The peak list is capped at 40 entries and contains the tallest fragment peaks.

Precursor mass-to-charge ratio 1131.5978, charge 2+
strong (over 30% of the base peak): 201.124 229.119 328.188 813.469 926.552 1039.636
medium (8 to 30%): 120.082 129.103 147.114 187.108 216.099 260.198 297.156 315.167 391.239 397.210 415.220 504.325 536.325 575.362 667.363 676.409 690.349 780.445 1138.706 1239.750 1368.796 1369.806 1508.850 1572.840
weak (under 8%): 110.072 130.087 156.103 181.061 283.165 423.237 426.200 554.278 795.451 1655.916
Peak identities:
Imm-H	110.072
Imm-F	120.082
y1-H2O+	129.103
y1-NH3+	130.087
y1+	147.114
internal VS	187.108
a2+	201.124
internal SQ	216.099
b2+	229.119
y2+	260.198
internal VSQ-H2O	297.156
internal VSQ	315.167
b3+	328.188
y3+	391.239
b4-H2O+	397.210
b4+	415.220
internal LHTA	423.237
y4+	504.325
y5+	575.362
y6+	676.409
b6+	690.349
y7-H2O+	795.451
y7+	813.469
y8+	926.552
y9+	1039.636
y10+	1138.706
y11+	1239.750
y12+	1368.796
y12+ isotope	1369.806
y14-CH4SO+	1508.850
y14+	1572.840
y15-CH4SO+	1655.916
Peptide matches:
1. DIVSQFGM[+15.9949]ETVILHTALMLK, confident, 99%
Modifications: oxidation on M8
Chemical formula: C101H168N24O30S2
Explained intensity: 90%
Bonds covered: 16 of 19
Order not fixed by the main ion series: D1-I2, Q5-F6, G7-M8

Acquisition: Sample source (organism): Homo sapiens. The digestion used trypsin. Fragmentation = HCD.